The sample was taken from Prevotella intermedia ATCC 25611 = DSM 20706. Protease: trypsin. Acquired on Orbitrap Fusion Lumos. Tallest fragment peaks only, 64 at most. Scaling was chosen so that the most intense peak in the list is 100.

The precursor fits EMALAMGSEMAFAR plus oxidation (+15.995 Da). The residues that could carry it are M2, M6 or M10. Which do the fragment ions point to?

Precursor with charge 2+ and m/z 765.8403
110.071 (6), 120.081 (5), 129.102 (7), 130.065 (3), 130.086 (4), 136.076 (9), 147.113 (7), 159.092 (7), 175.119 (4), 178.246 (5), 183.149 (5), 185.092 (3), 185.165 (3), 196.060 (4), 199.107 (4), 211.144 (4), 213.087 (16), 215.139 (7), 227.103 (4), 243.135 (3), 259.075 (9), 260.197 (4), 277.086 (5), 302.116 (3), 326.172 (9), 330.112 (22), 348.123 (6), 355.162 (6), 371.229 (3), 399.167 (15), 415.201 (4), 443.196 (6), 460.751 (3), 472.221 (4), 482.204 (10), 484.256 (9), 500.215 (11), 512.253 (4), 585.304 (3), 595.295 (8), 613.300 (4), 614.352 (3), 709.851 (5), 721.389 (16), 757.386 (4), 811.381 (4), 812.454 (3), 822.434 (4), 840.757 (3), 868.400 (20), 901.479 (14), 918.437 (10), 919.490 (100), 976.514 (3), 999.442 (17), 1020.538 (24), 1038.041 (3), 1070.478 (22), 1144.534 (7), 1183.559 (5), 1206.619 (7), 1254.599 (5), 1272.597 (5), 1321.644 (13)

The site is M2: EM[Oxidation]ALAMGSEMAFAR. Ion evidence (b3 at 348.123, y9 at 999.442 and y10 at 1070.478) fits M2, not M6. Supporting ion data: y8 at 868.400, y9 at 999.442 and y10 at 1070.478. Fit: M2, not M10.

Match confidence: near certain, 99%
Assigned peaks: 175.119 = y1, 811.381 = y7, 868.400 = y8, 999.442 = y9, 1070.478 = y10, 1183.559 = y11, 1254.599 = y12, 277.086 = b2, 348.123 = b3, 213.087 = b2-CH4SO, 259.075 = b2-H2O, 330.112 = b3-H2O, 443.196 = b4-H2O, 120.081 = imm. F